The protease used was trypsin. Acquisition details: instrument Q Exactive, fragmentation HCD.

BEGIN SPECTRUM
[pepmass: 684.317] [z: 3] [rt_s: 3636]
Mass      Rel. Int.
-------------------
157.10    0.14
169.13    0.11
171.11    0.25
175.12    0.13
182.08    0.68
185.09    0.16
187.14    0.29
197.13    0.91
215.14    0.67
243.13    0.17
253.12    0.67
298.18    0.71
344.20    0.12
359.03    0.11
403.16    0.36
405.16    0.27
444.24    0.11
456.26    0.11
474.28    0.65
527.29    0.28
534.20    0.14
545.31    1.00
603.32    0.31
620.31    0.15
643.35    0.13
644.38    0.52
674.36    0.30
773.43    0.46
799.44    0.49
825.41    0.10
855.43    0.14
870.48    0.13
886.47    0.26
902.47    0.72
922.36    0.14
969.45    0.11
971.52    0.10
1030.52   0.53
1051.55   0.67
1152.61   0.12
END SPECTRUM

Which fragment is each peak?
{"y1 +R": 175.12, "y3 +GK[GG]": 474.28, "y4 +A": 545.31, "y5 +V": 644.38, "y6 +E": 773.43, "y7 +E": 902.47, "y8 +Q": 1030.52, "b2 +IE": 243.13, "b3 +C[Carbamidomethyl]": 403.16, "b4 +M": 534.20, "a2": 215.14, "int(VA)": 171.11, "int(C[Carbamidomethyl]ML)": 405.16}

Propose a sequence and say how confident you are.
IEC[Carbamidomethyl]MLC[Carbamidomethyl]DVQEEVAGK[GG]R (near certain)

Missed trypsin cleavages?
The peptide contains none.

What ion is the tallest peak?
The peak at m/z 545.31 is assigned to y4, which represents the last 4 residues (AGKR), charge 1+.

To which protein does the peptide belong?
Protein mono-ADP-ribosyltransferase PARP9 (Parp9, Q8CAS9), residues 608 to 623.

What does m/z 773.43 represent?
At m/z 773.43 the ion is y6, which denotes the last 6 residues (EVAGKR), charge 1+.